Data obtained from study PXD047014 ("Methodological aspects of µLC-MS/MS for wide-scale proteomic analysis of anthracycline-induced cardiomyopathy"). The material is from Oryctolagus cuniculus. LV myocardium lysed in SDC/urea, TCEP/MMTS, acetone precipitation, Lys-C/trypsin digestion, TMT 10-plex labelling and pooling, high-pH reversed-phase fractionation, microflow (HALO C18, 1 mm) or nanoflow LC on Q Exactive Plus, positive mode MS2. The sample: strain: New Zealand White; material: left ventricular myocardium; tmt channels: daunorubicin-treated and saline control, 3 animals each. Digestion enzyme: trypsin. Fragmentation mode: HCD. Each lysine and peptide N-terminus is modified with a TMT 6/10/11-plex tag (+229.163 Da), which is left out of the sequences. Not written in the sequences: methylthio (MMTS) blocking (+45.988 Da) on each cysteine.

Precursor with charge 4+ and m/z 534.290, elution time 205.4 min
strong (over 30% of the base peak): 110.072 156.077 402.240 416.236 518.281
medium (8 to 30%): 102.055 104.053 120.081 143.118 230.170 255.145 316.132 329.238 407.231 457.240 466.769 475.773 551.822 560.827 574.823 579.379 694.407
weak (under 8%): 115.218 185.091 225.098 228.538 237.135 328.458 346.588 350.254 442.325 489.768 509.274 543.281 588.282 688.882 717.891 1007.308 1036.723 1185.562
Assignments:
m/z 156.077: y1 +H
m/z 255.145: y2 +V
m/z 457.240: y4 +TT
m/z 588.282: y5 +M
m/z 329.238: b1 +V
m/z 442.325: b2 +I
m/z 579.379: b3 +H
m/z 694.407: b4 +D
m/z 416.236: b5 2+ +H
m/z 489.768: b6 2+ +F
m/z 518.281: b7 2+ +G
m/z 574.823: b8 2+ +I
m/z 688.882: b10 2+ +VE
m/z 237.135: y2-H2O
m/z 407.231: b5-H2O 2+
m/z 509.274: b7-H2O 2+
m/z 102.055: Imm-E
m/z 104.053: Imm-M
m/z 110.072: Imm-H
m/z 120.081: Imm-F
m/z 230.170: intact tag
Peptide: VIHDHFGIVEGLMTTVH (99%)
Calculated monoisotopic mass: 2133.1244 Da
Intensity explained: 72%
Cleavages seen: 13 of 16
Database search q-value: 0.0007
Precursor neutral mass: 2133.131 Da
Specificity: one end was not made by the enzyme
Order not shown by the fragments: V9-E10, G11-L12